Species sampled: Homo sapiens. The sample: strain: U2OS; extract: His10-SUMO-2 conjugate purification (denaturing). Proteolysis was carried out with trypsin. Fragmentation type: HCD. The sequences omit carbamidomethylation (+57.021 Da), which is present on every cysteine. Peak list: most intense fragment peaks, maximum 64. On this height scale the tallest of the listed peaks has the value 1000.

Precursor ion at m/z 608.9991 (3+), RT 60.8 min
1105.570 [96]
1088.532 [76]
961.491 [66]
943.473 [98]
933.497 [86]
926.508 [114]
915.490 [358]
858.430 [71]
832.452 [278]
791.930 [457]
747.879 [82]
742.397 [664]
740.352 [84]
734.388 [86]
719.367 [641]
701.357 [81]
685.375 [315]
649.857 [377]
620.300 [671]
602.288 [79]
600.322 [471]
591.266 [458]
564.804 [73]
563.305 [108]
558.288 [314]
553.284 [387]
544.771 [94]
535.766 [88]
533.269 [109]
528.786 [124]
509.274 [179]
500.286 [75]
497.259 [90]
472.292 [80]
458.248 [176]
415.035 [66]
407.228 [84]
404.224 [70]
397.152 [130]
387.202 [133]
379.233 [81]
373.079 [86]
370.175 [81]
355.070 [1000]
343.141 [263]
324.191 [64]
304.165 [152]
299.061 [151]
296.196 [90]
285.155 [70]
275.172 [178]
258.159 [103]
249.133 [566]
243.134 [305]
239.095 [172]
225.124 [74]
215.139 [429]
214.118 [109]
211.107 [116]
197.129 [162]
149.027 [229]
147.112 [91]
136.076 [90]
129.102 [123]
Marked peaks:
y1 +K: 147.112
y3 +GA: 275.172
y6 +PAD: 558.288
y11^2+: 564.804
y12^2+ +A: 600.322
y13^2+ +V: 649.857
y14^2+ +A: 685.375
y15^2+ +N: 742.397
y16^2+ +V: 791.930
b2 +EL: 243.134
y1-H2O: 129.102
b2-H2O: 225.124
b3-H2O: 324.191
b5-H2O: 509.274
a2: 215.139
internal VNA: 285.155
Candidates, best first:
1. ELVNAVATVRVDPADGAK (99%)
PTMs: none | Calculated mass: 1823.9741 Da | Matched intensity: 33% | Cleavages seen: 9 of 17 | Protein: Ankyrin repeat domain-containing protein SOWAHC (SOWAHC, Q53LP3) | Residues: 58-75 | Neutral mass: 1823.975 Da | Residues the ladder does not order: E1-L2, T8-D12, P13-D15, G16-A17